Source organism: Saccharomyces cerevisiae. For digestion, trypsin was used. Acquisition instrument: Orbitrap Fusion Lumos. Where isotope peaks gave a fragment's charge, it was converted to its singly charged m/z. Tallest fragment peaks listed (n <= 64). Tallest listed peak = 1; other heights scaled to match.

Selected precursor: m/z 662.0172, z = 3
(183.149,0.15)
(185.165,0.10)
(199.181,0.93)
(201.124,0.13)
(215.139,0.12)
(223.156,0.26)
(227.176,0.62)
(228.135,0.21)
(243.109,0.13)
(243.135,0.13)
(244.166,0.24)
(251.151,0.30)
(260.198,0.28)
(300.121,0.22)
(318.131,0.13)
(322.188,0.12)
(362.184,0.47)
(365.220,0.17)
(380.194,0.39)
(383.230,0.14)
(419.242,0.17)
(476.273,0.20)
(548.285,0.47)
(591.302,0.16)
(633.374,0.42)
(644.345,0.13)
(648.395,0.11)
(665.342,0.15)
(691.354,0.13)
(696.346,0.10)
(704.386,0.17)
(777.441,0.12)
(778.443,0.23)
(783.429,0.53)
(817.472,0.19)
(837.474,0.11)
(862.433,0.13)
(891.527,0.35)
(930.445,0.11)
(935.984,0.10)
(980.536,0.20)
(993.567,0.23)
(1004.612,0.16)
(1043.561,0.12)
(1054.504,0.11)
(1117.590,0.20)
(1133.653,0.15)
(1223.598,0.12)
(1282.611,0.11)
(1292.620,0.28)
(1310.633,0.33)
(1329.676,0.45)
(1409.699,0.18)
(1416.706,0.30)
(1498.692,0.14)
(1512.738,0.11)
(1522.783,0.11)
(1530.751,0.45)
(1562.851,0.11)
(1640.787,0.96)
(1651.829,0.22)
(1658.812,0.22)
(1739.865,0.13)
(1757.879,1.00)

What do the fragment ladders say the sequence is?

Precursor neutral mass is 1983.030 Da (m/z 662.0172, charge state 3+).

y ladder as read from the C-terminus, with water plus a proton (19.018) as the base:
y2 260.198: +241.180 = possibly K + L/I
y4 476.273: +216.075 = possibly C + L/I, or D + T, or E + S
y5 591.302: +115.029 = D
y6 704.386: +113.084 = L/I
y7 817.472: +113.086 = L/I
y8 980.536: +163.064 = Y
y9 1117.590: +137.054 = H
y11 1329.676: +212.086 = possibly D + P
y12 1416.706: +87.030 = S
y13 1530.751: +114.045 = N
y14 1658.812: +128.061 = Q
y15 1757.879: +99.067 = V
From the final y ion to the full peptide (MH+): 226.16 = a gap consistent with L/I + L/I

Sequence with mass gaps: [226.16 Da]VQNS[212.086 Da]HYLLD[216.075 Da][241.180 Da]. Mass does not tell L from I, so L stands for either.

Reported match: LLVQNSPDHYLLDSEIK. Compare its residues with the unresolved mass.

226.16 Da is LL, whose residues add up to 226.168.
212.086 Da is PD, whose residues add up to 212.080.
216.075 Da is SE, whose residues add up to 216.075.
241.180 Da is IK, whose residues add up to 241.179.
Its calculated mass is 1983.031 Da, and the precursor gives 1983.030.

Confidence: 0.99
Annotation:
* 260.198 = y2
* 476.273 = y4
* 591.302 = y5
* 704.386 = y6
* 817.472 = y7
* 980.536 = y8
* 1117.590 = y9
* 1329.676 = y11
* 665.342 = y11^2+
* 1416.706 = y12
* 1530.751 = y13
* 1658.812 = y14
* 1757.879 = y15
* 935.984 = y16^2+
* 227.176 = b2
* 1512.738 = y13-H2O
* 1640.787 = y14-H2O
* 1739.865 = y15-H2O
* 199.181 = a2
* 215.139 = int(EI-CO)
* 228.135 = int(VQ)
* 243.109 = int(QN)
* 243.135 = int(EI)
* 300.121 = int(SPD)